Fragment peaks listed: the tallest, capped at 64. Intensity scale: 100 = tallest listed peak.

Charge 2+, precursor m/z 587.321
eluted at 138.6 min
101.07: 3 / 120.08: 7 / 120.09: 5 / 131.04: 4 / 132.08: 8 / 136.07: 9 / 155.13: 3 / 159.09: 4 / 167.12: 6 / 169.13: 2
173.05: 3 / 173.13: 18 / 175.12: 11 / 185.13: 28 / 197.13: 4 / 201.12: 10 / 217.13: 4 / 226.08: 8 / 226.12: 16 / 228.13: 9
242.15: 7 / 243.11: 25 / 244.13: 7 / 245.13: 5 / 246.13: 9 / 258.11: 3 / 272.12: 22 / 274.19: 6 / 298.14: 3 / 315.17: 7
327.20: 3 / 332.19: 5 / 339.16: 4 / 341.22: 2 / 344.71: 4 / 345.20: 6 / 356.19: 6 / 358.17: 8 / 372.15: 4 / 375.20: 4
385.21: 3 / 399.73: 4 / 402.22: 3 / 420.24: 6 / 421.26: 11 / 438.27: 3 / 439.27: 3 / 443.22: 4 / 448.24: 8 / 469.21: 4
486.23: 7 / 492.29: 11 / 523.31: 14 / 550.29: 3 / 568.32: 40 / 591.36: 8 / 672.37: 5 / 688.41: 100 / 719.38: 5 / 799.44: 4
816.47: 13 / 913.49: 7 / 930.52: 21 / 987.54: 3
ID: (carb)-SINQPVAFVR, very high, 99%
Monoisotopic mass: 1172.6302 Da
Cleavages seen: 9 of 9
Protein: SRA stem-loop-interacting RNA-binding protein, mitochondrial (SLIRP, Q9GZT3)
Stretches of unproven order: none
Peak identities: 101.07: immonium Q, 120.08: immonium F, 131.04: b1, 169.13: internal PV-CO, 175.12: y1, 197.13: internal PV, 226.12: b2-H2O, 228.13: internal IN, 243.11: internal NQ, 244.13: b2, 274.19: y2, 344.71: y6++, 356.19: internal INQ, 358.17: b3, 421.26: y3, 469.21: b4-NH3, 486.23: b4, 492.29: y4, 591.36: y5, 688.41: y6, 799.44: y7-NH3, 816.47: y7, 913.49: y8-NH3, 930.52: y8

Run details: The sample comes from Homo sapiens. The sample: material: cells; strain: 143B.TK- and its rho0 derivative (mixed); method: SILAC labelling, Q Exactive; silac mix: rho0 cells versus parental 143B.TK- cells. Peptides were generated by digestion with trypsin. Fragmentation was done with HCD.